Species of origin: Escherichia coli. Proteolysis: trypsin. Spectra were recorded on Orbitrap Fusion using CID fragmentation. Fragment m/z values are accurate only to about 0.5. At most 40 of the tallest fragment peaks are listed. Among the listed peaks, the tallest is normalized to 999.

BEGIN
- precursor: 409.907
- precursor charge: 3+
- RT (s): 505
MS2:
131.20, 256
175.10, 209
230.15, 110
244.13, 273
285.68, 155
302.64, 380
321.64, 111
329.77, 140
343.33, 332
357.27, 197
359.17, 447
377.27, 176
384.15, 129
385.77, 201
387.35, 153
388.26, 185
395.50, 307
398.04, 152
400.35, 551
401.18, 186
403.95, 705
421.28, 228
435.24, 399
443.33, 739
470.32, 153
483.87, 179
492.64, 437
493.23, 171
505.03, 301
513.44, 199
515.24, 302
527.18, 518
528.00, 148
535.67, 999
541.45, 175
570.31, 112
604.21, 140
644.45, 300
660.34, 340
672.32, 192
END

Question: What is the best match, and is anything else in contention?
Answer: (tmt)-TRPEGVPSR 0.99

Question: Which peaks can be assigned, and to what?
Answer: p-H2O^3 403.95 | b8^2 527.18 | y3 359.17 | b6^2 435.24 | y5 515.24 | y6 644.45 | y2-H2O or b2^2 244.13 | y1 175.10 | b5^2 385.77 | b4^2 357.27 | b7^2 483.87 | b2-NH3 470.32